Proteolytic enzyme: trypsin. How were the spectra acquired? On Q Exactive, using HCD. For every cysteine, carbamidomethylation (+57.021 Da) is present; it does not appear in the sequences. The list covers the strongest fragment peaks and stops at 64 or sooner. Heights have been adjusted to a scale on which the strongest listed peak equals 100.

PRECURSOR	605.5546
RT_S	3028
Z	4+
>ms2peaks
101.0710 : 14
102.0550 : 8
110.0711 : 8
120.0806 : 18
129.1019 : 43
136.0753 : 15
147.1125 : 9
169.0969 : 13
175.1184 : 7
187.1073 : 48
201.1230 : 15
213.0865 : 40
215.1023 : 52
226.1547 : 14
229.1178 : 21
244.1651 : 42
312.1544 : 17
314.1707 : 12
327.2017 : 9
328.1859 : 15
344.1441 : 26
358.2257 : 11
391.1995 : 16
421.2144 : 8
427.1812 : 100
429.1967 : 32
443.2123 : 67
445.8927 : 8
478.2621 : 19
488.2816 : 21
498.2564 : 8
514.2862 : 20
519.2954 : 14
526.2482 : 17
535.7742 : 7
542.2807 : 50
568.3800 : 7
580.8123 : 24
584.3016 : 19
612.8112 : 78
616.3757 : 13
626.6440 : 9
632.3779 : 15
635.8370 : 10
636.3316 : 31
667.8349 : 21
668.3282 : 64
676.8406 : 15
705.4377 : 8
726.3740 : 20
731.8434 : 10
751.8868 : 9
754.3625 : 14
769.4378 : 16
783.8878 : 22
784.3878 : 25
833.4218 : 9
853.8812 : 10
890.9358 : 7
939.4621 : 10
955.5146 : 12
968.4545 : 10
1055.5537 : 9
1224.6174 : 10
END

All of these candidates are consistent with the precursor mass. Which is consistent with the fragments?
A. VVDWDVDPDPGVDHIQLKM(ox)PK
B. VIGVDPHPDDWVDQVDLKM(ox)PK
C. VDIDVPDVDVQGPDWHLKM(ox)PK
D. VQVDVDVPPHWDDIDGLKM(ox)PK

Option C: VDIDVPDVDVQGPDWHLKM(ox)PK. b and y ions matched in the spectrum: 6 for A, 6 for B, 25 for C and 7 for D.

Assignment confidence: almost certain, 99%
Ions assigned:
  101.0710 Imm-Q
  110.0711 Imm-H
  129.1019 y1-H2O
  147.1125 y1
  187.1073 a2
  201.1230 internal-DI-CO
  213.0865 internal-PD
  215.1023 b2
  226.1547 y2-H2O
  229.1178 internal-DI
  244.1651 y2
  312.1544 internal-DVP
  314.1707 internal-VDV
  327.2017 y3-CH4SO
  328.1859 b3
  344.1441 internal-DID
  391.1995 y3
  427.1812 internal-DVPD
  429.1967 internal-DVDV
  443.2123 b4
  478.2621 y7++
  514.2862 a5
  519.2954 y4
  526.2482 internal-PDVDV
  535.7742 y8++
  542.2807 b5
  568.3800 y5-CH4SO
  580.8123 y10-CH4SO++
  584.3016 y9++
  612.8112 y10++
  626.6440 y16+++
  632.3779 y5
  667.8349 y11-H2O++
  668.3282 y11-NH3++
  676.8406 y11++
  705.4377 y6-CH4SO
  726.3740 y12++
  751.8868 y13-CH4SO++
  754.3625 b7
  769.4378 y6
  783.8878 y13++
  784.3878 y13++ M+1
  833.4218 y14++
  890.9358 y15++
  939.4621 y16++
  955.5146 y7
  968.4545 b9
  1224.6174 y10